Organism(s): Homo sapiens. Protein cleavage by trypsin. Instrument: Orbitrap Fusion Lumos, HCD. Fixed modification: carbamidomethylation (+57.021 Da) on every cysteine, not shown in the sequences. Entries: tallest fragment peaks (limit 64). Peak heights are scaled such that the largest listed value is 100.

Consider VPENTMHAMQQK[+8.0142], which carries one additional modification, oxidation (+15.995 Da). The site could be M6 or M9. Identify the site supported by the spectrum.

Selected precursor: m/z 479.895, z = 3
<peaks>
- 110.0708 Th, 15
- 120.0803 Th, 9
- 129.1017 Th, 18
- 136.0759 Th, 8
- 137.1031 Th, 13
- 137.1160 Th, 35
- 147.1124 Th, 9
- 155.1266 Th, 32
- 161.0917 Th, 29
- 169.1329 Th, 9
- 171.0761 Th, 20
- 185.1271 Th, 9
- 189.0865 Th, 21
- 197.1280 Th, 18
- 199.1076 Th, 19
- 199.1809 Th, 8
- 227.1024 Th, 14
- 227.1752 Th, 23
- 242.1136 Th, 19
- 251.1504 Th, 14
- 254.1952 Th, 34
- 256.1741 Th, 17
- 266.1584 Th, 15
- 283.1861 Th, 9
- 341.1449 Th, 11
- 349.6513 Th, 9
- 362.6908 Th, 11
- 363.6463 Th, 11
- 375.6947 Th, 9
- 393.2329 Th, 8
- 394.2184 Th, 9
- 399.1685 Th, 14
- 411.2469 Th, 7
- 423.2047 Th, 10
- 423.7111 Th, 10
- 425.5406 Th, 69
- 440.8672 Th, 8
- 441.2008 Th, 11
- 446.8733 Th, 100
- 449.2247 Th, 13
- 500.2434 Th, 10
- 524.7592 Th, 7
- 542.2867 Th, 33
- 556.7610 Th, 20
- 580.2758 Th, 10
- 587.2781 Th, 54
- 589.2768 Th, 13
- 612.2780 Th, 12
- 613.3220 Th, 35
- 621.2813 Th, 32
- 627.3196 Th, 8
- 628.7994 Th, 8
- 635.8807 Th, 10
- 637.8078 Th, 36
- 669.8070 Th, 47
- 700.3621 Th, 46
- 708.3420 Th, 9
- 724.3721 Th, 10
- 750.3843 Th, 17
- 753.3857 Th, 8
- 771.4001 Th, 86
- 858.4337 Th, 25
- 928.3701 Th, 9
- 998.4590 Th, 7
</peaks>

The modification is assigned to M6: VPENTM[+15.9949]HAMQQK[+8.0142]. There is a fit between y4 at 542.2867, y5 at 613.3220 and y6 at 750.3843 and M6, and none between y4 at 542.2867, y5 at 613.3220 and y6 at 750.3843 and M9.

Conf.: secure
Peak assignments: {"155.1266": "y1", "283.1861": "y2", "411.2469": "y3", "542.2867": "y4", "613.3220": "y5", "750.3843": "y6", "375.6947": "y6(2+)", "998.4590": "y8", "556.7610": "y9(2+)", "621.2813": "y10(2+)", "669.8070": "y11(2+)", "446.8733": "y11(3+)", "197.1280": "b2", "137.1160": "y1-18", "266.1584": "y2-17", "393.2329": "y3-18", "394.2184": "y3-17", "524.7592": "y9-64(2+)", "589.2768": "y10-64(2+)", "612.2780": "y10-18(2+)", "637.8078": "y11-64(2+)", "169.1329": "a2", "341.1449": "int PEN", "110.0708": "Imm-H"}